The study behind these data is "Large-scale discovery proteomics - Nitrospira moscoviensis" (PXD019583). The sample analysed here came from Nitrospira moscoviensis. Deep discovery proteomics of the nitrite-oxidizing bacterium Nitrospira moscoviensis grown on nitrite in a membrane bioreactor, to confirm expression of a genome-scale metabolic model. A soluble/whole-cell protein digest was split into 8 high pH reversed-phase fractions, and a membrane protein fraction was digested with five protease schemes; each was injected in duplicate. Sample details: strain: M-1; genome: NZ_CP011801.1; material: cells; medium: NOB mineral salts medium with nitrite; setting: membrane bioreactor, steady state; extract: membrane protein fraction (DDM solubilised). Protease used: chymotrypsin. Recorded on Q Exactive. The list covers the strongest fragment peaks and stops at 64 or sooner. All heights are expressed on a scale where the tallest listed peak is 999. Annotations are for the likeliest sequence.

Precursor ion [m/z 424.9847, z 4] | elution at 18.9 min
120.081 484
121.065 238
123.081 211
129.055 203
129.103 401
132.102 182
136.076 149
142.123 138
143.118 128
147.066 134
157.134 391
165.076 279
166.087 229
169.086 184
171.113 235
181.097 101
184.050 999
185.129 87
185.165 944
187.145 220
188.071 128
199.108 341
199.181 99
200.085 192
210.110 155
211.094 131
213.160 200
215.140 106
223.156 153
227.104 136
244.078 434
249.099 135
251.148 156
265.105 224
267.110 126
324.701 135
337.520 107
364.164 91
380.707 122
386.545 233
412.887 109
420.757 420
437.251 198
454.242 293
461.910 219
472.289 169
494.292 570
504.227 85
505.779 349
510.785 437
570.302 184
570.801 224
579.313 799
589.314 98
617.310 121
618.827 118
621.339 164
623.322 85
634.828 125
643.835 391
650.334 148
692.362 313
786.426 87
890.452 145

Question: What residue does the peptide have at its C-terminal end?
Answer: Phenylalanine (F).

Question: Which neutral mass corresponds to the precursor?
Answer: 1695.910 Da, i.e. (m/z − 1.00728) × 4.

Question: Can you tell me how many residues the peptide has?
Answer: A total of 15 residues.

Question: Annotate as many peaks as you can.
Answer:
y1 +F 166.087
y5++ 324.701
y8++ +SGD 454.242
y9++ +L 510.785
y10++ +H 579.313
y10+++ 386.545
y11++ +E 643.835
y12++ +P 692.362
y12+++ 461.910
b2 +VI 213.160
y8-NH3 890.452
y10-NH3++ 570.801
y11-H2O++ 634.828
a2 185.165
int PEH 364.164
imm F 120.081

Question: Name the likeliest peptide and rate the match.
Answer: VITPEHLSGDRAVRF
Estimated probability: 0.99
Other contenders: -

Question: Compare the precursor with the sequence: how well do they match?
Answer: The calculated value is m/z 424.9837, and the resulting error is +2.4 ppm.

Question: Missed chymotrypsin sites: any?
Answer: 1, namely after L7.

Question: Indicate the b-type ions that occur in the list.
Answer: b2.